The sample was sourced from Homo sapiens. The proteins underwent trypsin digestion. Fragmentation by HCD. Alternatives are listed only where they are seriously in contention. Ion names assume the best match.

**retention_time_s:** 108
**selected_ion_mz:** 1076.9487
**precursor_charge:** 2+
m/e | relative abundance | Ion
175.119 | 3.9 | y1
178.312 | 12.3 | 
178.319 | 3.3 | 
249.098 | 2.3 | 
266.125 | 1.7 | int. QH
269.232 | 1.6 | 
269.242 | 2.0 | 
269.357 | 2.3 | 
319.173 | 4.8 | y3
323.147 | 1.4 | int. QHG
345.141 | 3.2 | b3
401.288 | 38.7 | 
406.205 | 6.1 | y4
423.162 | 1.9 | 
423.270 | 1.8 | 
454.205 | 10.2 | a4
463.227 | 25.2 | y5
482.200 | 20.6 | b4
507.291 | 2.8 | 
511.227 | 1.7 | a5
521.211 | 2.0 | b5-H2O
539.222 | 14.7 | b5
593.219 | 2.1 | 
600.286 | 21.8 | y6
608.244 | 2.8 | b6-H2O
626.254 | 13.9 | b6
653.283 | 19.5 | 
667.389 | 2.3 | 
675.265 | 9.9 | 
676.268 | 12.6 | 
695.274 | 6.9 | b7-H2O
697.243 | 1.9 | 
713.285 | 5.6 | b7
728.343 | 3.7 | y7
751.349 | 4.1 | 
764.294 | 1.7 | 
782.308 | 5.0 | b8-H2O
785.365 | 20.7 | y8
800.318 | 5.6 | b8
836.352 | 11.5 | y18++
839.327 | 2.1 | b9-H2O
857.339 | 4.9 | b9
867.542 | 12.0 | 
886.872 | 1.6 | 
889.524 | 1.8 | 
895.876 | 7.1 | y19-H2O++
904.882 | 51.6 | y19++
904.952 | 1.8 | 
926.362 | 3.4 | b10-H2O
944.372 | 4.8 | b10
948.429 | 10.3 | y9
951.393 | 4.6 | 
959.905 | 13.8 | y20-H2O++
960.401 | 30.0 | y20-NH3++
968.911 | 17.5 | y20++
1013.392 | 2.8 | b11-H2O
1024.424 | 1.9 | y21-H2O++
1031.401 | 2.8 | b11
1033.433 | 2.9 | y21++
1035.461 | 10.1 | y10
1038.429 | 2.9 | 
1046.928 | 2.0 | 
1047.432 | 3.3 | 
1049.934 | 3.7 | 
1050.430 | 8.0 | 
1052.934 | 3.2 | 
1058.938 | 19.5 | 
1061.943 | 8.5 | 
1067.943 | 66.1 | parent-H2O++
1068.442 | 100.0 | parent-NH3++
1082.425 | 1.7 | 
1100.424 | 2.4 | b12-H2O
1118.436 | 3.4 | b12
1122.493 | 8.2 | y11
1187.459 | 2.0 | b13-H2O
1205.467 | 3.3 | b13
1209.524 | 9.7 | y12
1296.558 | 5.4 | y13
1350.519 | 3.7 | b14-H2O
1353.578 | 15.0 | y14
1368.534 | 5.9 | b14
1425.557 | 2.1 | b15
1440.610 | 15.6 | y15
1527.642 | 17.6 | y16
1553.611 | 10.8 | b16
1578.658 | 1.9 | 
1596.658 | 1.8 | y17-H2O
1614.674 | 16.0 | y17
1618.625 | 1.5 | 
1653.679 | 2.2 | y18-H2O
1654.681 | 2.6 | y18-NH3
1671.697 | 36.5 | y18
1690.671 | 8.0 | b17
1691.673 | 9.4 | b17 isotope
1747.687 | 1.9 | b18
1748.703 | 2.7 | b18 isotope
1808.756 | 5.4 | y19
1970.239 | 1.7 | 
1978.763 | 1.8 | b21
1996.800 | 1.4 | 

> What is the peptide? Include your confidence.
{"SEQHGSSSGSSSSYGQHGSGSR": "firm"}

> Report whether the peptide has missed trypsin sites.
No missed cleavages.

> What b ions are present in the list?
b3, b4, b5, b6, b7, b8, b9, b10, b11, b12, b13, b14, b15, b16, b17, b18 and b21.